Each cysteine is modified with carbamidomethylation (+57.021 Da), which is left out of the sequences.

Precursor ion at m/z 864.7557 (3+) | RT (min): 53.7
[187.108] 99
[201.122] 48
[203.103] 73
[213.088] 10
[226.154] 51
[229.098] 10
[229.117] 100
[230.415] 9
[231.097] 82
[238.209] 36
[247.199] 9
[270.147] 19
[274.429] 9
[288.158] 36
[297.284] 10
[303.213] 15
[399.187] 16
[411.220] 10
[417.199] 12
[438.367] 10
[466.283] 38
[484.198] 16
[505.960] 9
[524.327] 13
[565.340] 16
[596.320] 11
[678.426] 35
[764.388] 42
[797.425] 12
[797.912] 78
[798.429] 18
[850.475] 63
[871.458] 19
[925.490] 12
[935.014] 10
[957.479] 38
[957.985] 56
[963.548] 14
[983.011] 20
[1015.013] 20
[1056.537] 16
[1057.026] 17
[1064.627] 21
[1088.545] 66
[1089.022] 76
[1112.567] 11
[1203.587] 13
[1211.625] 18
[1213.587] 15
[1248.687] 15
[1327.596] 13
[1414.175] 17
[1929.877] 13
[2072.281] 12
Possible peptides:
- SVTEFN[Deamidated]GDTITNTM[Oxidation]TLGDIVYKR	0.95
Mods: deamidation on N6 and oxidation on M14 | Elemental formula: C111H178N28O41S | Precursor mass error: +1.1 ppm | Intensity explained: 46% | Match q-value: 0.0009 | From protein: Fatty acid-binding protein, liver (Fabp1, P02692) | Residues: 100-122
Fragment ions: y2 303.213, y3 466.283, y4 565.340, y5 678.426, y7 850.475, y8 963.548, y9 1064.627, y10 1211.625, y13 2+ 764.388, y15 2+ 871.458, y17 2+ 957.479, y18 2+ 1015.013, y19 2+ 1088.545, y21 2+ 1203.587, b2 187.108, b3 288.158, b4 417.199, y11-CH4SO 1248.687, y17-CH4SO 2+ 925.490, y19-CH4SO 2+ 1056.537, b3-H2O 270.147, b4-H2O 399.187, y17 2+ isotope 957.985

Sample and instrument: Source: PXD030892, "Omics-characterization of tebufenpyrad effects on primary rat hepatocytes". Organism(s): Rattus norvegicus. Sample details: treatment: vehicle (DMSO); dose: 0 µM (1% DMSO); time: 24 h. Proteolytic enzyme: trypsin. What were the spectra measured on? Q Exactive.